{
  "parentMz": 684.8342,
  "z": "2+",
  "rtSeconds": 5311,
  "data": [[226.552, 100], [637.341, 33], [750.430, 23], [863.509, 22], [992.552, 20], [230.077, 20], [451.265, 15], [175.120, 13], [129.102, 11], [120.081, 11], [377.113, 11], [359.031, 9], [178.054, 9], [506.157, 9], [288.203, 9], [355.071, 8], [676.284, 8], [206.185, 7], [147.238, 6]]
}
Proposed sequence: DGGM[+15.9949]EIIWYLR
ID confidence: possible
Not ruled out: DGGM[+15.9949]EIIWYIR [possible]
The sequence fits with Ile and with Leu.
Fragment annotation (top candidate): 175.12 = y1; 230.08 = b3; 288.20 = y2; 377.11 = b4; 451.27 = y3; 506.16 = b5; 637.34 = y4; 750.43 = y5; 863.51 = y6; 992.55 = y7

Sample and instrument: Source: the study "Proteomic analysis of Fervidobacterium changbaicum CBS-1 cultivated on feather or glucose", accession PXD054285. The biological source of the sample is Fervidobacterium changbaicum. The sample: strain: CBS-1; genome: CP026721. Peptides were generated by digestion with trypsin. Which instrument? Orbitrap Exploris 480.